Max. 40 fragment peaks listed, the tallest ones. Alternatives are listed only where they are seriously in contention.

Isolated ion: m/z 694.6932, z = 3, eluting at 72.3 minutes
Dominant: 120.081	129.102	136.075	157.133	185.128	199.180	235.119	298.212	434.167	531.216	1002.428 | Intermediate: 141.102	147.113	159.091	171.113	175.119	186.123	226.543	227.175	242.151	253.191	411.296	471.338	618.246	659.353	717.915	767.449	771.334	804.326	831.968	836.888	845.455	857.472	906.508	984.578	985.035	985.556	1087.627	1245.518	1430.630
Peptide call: IALLLQGKNEPTWSPHYD
Certainty: high, 99%
Mods: none; Molecular formula: C96H144N24O28; Theoretical neutral mass: 2081.0582 Da; Backbone bonds with an ion: 10 of 17; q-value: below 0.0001; Source protein: Large ribosomal subunit protein uL13 (rplM, H9U9R4); Observed mass: 2081.058 Da; Specificity: one end was not made by the enzyme; Stretches of unproven order: I1-A2, L5-Q6, G7-K8, N9-E10, P11-T12, H16-D18
Marked peaks: [(136.075, "imm(Y)"), (157.133, "a_2"), (159.091, "imm(W)"), (185.128, "b_2"), (186.123, "GK internal"), (199.180, "LL-CO internal"), (227.175, "LL internal"), (235.119, "PH internal"), (242.151, "LQ internal"), (298.212, "b_3"), (411.296, "b_4"), (434.167, "y_3"), (531.216, "y_4"), (618.246, "y_5"), (771.334, "y_13-NH3++"), (804.326, "y_6"), (1002.428, "y_8"), (1245.518, "y_10"), (1430.630, "y_12")]

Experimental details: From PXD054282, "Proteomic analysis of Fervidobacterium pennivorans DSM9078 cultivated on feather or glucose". The sample was taken from Fervidobacterium pennivorans DSM 9078. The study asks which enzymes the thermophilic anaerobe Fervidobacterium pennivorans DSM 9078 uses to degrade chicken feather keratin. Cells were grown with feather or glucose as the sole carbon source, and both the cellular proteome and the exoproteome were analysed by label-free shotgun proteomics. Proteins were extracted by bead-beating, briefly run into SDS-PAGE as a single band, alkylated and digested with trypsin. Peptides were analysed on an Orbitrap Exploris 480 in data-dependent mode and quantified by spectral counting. Recorded for this sample: strain: DSM 9078; genome: CP003260. Proteolytic enzyme: trypsin. The peptides were measured on Orbitrap Exploris 480.